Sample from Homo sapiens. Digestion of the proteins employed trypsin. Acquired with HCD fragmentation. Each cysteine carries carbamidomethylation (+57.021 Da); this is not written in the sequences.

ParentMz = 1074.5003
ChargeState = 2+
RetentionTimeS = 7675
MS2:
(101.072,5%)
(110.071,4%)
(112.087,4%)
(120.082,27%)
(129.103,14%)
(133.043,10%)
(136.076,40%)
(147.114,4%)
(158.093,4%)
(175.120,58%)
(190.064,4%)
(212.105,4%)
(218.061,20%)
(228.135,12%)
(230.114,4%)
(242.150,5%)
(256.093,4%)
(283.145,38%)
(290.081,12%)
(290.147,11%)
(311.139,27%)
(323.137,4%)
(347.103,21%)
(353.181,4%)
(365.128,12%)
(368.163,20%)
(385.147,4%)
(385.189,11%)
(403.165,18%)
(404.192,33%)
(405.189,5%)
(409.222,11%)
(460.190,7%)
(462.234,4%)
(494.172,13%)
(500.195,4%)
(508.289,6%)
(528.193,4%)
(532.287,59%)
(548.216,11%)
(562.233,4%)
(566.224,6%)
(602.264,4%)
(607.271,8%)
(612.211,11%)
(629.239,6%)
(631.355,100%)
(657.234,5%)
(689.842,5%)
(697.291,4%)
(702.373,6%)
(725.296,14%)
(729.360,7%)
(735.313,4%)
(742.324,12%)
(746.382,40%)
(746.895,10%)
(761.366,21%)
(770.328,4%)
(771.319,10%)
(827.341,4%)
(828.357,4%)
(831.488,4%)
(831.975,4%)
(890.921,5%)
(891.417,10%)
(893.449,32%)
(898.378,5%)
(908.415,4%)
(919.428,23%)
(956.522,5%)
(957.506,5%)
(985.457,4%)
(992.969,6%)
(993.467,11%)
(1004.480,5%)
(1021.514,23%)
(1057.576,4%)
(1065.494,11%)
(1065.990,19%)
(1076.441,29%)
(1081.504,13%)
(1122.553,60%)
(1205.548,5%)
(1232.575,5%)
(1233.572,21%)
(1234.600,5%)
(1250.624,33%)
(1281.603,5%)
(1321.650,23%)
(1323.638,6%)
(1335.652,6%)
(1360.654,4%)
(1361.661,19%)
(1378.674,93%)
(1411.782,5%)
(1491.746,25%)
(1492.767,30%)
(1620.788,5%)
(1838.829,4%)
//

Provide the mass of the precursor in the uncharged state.
2146.986 Da, calculated as (m/z − 1.00728) × 2.

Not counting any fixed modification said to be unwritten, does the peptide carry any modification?
No modification to report.

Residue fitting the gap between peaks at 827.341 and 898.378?
The separation is 71.037, consistent with alanine (A) at residue mass 71.037.

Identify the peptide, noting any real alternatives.
YFGCELGAQTQFDVKNDR
Reliability: 99%

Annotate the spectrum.
- y1, 175.12
- y2, 290.15
- y3, 404.19
- y4, 532.29
- y5, 631.36
- y6, 746.38
- y7, 893.45
- y8, 1021.51
- y9, 1122.55
- y10, 1250.62
- y11, 1321.65
- y12, 1378.67
- y12^2+, 689.84
- y13, 1491.75
- y14, 1620.79
- y15^2+, 890.92
- y16^2+, 919.43
- y17^2+, 992.97
- b2, 311.14
- b3, 368.16
- b4, 528.19
- b5, 657.23
- b6, 770.33
- b7, 827.34
- b8, 898.38
- y1-17, 158.09
- y6-17, 729.36
- y8-17, 1004.48
- y10-17, 1233.57
- y12-18, 1360.65
- y12-17, 1361.66
- a2, 283.15
- a4, 500.20
- a5, 629.24
- a6, 742.32
- precursor-18^2+, 1065.49
- precursor-17^2+, 1065.99
- GC-28 internal, 190.06
- QT-18 internal, 212.11
- GC internal, 218.06
- QT internal, 230.11
- LGA internal, 242.15
- CE internal, 290.08
- GCE internal, 347.10
- FGC internal, 365.13
- CEL internal, 403.17
- GCEL internal, 460.19
- FGCE internal, 494.17
- imm Q, 101.07
- imm R-17, 112.09
- imm F, 120.08
- imm C(cam), 133.04
- imm Y, 136.08
- y15^2+ isotope, 891.42
- y17^2+ isotope, 993.47